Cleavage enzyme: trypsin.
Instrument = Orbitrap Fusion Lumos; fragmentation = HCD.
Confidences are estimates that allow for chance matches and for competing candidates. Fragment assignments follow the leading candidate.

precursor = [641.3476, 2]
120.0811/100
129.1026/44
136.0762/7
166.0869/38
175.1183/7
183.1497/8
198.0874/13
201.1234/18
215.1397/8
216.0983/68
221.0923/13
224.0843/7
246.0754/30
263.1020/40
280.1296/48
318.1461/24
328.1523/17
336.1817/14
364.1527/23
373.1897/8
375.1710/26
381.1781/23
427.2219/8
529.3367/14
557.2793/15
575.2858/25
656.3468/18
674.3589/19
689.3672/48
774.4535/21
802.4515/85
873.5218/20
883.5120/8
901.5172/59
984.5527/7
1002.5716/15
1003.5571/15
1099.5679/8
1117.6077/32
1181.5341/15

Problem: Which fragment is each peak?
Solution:
166.0869  y1+
280.1296  y2+
381.1781  y3+
529.3367  b5+
689.3672  b6+
802.4515  b7+
901.5172  b8+
1002.5716  b9+
263.1020  y2-NH3+
364.1527  y3-NH3+
336.1817  b6-H2O++
883.5120  b8-H2O+
984.5527  b9-H2O+
774.4535  a7+
873.5218  a8+
198.0874  internal TN-H2O
201.1234  internal SL
215.1397  internal LT
216.0983  internal TN
373.1897  internal C(cam)LV
375.1710  internal LTC(cam)
120.0811  immonium F

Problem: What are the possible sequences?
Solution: KVSLTC(cam)LVTNF, probability 99%

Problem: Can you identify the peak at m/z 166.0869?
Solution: It is y1+ at m/z 166.0869: the last residue (F), charge 1+.